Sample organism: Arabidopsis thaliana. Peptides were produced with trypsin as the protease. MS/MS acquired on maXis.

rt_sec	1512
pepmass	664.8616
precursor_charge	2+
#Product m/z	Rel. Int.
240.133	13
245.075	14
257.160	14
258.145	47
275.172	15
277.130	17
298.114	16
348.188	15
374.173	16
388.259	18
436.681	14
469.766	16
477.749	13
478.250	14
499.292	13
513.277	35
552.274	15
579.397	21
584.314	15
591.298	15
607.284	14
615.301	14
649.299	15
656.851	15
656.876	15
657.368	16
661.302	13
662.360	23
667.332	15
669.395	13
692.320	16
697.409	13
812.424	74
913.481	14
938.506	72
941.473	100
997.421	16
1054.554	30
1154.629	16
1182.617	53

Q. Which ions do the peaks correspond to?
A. 275.172 [y2 +QK], 388.259 [y3 +L], 584.314 [b5], 697.409 [b6 +L], 812.424 [b7 +D], 941.473 [b8 +E], 1054.554 [b9 +L], 1182.617 [b10 +Q], 257.160 [y2-H2O], 258.145 [y2-NH3], 499.292 [y4-H2O], 615.301 [y5-NH3], 913.481 [a8], 1154.629 [a10], 513.277 [int(RVEQ)]

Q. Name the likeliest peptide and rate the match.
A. ARVEQLDELQK
Certainty: 99%

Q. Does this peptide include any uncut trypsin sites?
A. Yes; the enzyme missed 1, after R2.

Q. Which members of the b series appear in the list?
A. b5, b6, b7, b8, b9 and b10.

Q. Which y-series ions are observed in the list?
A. y2 and y3.

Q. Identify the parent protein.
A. Protein TIC110, chloroplastic (TIC110, Q8LPR9), residues 796 to 806 (shared; other genes: 3).